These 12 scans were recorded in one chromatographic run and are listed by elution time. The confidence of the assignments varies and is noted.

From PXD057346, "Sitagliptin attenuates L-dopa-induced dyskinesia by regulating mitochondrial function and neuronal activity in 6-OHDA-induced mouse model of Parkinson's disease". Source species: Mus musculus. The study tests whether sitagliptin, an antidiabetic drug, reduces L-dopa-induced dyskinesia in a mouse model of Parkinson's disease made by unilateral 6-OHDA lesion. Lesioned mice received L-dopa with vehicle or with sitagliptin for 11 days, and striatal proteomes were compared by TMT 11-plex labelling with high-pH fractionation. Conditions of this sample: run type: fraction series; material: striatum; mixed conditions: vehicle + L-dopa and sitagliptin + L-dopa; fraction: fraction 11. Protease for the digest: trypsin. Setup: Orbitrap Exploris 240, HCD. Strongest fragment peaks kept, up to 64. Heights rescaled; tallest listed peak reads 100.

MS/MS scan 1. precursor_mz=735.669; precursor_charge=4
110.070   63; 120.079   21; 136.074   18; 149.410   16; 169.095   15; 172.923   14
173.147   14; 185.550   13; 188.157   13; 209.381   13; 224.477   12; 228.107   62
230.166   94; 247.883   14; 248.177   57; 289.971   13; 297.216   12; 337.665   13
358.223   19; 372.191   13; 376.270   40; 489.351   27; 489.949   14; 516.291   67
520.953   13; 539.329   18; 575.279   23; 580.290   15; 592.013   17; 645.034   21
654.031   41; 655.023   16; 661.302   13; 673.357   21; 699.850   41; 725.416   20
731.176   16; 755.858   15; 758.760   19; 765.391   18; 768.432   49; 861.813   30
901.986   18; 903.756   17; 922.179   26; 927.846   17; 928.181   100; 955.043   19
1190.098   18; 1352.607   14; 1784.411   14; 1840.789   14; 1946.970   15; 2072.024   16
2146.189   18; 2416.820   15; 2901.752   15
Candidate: [TMT6plex]-QGGK[TMT6plex]SDGSVAAK[TMT6plex]GELVTQYK[TMT6plex]
Confidence in the match: strong
Also possible: n/a
Intensity explained: 27% | Cleavages seen: 7 of 19 | Source protein: Diacylglycerol kinase gamma (Dgkg, Q91WG7) | Residues: 403-422 | Species: Mus musculus | Neutral mass: 2938.647 Da | Residues the ladder does not order: G2-D6, G7-K12, G13-E14, L15-V16, T17-Q18
Fragment matches: 136.074 (imm(Y)) | 230.166 (cleaved tag) | 358.223 (b1) | 376.270 (y1) | 516.291 (b6 2+) | 539.329 (y2) | 592.013 (b12 3+) | 654.031 (b14 3+) | 768.432 (y4) | 955.043 (y14 2+)

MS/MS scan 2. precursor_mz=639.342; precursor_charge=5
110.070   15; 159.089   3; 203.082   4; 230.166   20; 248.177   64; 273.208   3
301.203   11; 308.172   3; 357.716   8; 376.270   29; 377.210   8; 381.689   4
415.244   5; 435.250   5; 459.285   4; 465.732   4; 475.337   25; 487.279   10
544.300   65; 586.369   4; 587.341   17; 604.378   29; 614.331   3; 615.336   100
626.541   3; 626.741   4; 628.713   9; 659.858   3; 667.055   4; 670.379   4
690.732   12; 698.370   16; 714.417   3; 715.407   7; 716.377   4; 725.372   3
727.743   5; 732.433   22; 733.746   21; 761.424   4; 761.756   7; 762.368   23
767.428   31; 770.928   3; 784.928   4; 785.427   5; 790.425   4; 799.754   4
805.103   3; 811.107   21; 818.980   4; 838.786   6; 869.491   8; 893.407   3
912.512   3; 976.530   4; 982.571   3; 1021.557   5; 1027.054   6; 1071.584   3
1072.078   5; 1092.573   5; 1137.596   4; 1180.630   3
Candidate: no confident match
Neutral mass: 3191.674 Da

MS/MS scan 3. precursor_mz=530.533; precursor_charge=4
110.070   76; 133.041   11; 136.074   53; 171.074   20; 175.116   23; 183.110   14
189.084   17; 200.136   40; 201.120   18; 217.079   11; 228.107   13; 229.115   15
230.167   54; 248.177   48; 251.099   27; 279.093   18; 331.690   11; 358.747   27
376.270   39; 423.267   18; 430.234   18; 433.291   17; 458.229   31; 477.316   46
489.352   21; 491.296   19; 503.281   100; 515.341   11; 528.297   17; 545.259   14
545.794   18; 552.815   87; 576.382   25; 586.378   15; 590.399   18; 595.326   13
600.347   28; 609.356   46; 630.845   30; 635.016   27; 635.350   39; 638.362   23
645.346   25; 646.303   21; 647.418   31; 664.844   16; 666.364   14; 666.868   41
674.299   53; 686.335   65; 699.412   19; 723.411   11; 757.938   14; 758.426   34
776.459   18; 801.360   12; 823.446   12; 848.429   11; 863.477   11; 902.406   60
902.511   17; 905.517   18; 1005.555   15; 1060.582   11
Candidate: no reliable match
Neutral mass: 2118.103 Da

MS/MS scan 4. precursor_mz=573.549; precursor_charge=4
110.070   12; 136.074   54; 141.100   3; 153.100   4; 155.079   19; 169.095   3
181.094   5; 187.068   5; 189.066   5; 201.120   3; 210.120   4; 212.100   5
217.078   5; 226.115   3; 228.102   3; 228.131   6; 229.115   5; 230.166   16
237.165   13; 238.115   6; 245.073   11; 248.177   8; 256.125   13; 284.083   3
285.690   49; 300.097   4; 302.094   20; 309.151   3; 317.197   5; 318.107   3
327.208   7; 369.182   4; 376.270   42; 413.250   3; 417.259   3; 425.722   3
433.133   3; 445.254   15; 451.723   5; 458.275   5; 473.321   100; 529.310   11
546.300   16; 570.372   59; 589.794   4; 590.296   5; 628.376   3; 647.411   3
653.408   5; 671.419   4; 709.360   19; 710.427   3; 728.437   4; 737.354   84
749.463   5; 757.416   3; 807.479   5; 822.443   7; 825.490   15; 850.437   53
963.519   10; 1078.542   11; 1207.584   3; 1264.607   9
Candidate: [TMT6plex]-SQEYLLDEGMAPGTPPK[TMT6plex]
Confidence in the match: very strong
Also possible: n/a
Intensity explained: 88% | Cleavages seen: 14 of 16 | Source protein: Caskin-1 (Caskin1, Q6P9K8) | Residues: 728-744 | Species: Mus musculus | Neutral mass: 2290.167 Da | Residues the ladder does not order: E3-Y4, M10-A11
Fragment matches: 136.074 (imm(Y)) | 141.100 (int. AP-CO) | 155.079 (int. PG) | 169.095 (int. AP) | 187.068 (int. EG) | 189.066 (int. GM) | 201.120 (int. LD-CO) | 217.078 (int. DE-CO) | 226.115 (int. APG) | 229.115 (int. LD) | 230.166 (cleaved tag) | 237.165 (y2 2+) | 238.115 (int. PGT-H2O) | 245.073 (int. DE) | 256.125 (int. PGT) | 284.083 (int. DEG-H2O) | 285.690 (y3 2+) | 300.097 (int. EGM-H2O) | 302.094 (int. DEG) | 317.197 (b1) | 318.107 (int. EGM) | 327.208 (y4-H2O 2+) | 376.270 (y1) | 413.250 (y6 2+) | 417.259 (a2) | 433.133 (int. DEGM) | 445.254 (b2) | 473.321 (y2) | 546.300 (a3) | 570.372 (y3) | 653.408 (y4-H2O) | 671.419 (y4) | 709.360 (a4) | 710.427 (y5-H2O) | 728.437 (y5) | 737.354 (b4) | 807.479 (y6-H2O) | 822.443 (a5) | 825.490 (y6) | 850.437 (b5) | 963.519 (b6) | 1078.542 (b7) | 1207.584 (b8) | 1264.607 (b9)

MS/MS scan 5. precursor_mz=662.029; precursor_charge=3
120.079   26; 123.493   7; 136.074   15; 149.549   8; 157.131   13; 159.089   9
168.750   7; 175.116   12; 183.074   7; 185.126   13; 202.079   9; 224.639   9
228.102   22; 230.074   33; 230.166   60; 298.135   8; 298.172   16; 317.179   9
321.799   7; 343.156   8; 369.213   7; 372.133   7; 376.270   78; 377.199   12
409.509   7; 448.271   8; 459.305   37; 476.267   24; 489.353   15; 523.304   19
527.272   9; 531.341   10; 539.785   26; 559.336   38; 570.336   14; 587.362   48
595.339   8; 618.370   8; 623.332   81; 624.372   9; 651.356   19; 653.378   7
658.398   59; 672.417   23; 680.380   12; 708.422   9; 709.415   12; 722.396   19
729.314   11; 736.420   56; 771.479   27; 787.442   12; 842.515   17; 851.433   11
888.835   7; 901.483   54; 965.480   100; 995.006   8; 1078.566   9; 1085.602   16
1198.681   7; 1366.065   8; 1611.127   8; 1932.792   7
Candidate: no peptide assigned
Neutral mass: 1983.065 Da

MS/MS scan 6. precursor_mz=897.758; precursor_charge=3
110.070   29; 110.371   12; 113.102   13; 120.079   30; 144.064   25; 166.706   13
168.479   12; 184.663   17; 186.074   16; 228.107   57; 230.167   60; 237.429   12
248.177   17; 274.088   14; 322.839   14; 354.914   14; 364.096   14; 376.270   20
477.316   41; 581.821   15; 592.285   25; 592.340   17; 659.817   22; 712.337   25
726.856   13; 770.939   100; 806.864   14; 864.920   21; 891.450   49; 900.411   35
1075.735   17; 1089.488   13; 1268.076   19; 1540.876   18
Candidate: no peptide assigned
Neutral mass: 2690.252 Da

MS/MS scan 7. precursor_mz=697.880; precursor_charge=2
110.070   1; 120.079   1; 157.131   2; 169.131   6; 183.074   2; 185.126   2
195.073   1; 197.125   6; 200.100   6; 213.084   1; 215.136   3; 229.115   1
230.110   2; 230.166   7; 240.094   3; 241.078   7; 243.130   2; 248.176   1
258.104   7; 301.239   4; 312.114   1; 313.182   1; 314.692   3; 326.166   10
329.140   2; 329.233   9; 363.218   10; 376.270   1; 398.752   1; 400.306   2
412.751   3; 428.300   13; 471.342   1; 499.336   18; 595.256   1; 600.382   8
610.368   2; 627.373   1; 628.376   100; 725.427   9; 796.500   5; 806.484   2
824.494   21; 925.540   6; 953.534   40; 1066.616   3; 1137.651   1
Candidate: unknown
Neutral mass: 1393.745 Da

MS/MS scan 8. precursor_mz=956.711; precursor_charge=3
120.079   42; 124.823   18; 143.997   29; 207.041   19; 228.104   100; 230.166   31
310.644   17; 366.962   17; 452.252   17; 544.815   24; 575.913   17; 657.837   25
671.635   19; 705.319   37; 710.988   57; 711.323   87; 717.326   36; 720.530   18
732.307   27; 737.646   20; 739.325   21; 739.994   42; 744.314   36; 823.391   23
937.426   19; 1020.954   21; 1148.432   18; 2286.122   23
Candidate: no peptide assigned
Neutral mass: 2867.111 Da

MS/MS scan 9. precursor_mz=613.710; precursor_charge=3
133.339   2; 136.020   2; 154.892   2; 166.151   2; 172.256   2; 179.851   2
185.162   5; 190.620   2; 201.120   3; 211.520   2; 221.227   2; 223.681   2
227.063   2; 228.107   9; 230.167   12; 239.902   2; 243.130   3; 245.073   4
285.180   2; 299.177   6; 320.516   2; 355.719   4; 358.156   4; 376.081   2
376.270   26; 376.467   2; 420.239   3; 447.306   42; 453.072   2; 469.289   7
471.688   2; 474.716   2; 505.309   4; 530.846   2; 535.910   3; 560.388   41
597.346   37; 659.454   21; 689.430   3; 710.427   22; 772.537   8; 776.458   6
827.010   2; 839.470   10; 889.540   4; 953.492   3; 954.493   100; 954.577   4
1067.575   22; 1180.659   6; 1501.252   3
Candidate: no reliable match
Neutral mass: 1838.108 Da

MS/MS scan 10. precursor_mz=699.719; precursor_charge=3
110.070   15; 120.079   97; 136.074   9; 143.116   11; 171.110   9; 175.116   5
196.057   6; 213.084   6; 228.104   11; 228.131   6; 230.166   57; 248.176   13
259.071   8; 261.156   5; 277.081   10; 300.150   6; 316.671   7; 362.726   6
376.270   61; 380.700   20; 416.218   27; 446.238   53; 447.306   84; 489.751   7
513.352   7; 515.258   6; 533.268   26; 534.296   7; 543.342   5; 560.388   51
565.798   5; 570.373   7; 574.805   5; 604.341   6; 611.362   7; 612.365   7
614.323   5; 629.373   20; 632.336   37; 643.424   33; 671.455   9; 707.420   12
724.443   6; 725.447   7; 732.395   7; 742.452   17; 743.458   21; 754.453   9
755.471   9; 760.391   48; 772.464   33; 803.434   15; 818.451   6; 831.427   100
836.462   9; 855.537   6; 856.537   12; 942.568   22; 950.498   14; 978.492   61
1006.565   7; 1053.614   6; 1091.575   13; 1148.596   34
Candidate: unknown
Neutral mass: 2096.135 Da

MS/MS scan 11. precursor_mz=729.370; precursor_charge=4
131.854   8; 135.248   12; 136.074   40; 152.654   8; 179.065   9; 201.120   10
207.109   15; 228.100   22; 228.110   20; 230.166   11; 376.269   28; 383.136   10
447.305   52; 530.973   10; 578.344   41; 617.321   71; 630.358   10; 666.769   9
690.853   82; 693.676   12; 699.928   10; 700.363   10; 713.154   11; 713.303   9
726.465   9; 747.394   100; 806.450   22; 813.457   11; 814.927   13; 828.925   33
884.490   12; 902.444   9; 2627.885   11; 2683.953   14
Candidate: [TMT6plex]-C[Carbamidomethyl]K[TMT6plex]LEEDFLYM[Oxidation]AYADIMAK[TMT6plex]
Confidence in the match: very strong
Also possible: n/a
Intensity explained: 65% | Cleavages seen: 9 of 17 | Source protein: Ryanodine receptor 2 (Ryr2, E9Q401) | Residues: 3679-3696 | Species: Mus musculus | Neutral mass: 2913.451 Da | Residues the ladder does not order: C1-D6, A11-A13, D14-I15
Fragment matches: 136.074 (imm(Y)) | 230.166 (cleaved tag) | 376.269 (y1) | 447.305 (y2) | 578.344 (y3) | 617.321 (b6 2+) | 690.853 (b7 2+) | 747.394 (b8 2+) | 806.450 (y5) | 828.925 (b9 2+) | 902.444 (b10 2+)

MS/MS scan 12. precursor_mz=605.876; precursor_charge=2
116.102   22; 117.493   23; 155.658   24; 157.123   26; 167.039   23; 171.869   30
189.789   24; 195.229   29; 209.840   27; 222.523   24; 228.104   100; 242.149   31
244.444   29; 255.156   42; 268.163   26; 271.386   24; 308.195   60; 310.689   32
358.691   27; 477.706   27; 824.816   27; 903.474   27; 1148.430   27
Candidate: not identified
Neutral mass: 1209.737 Da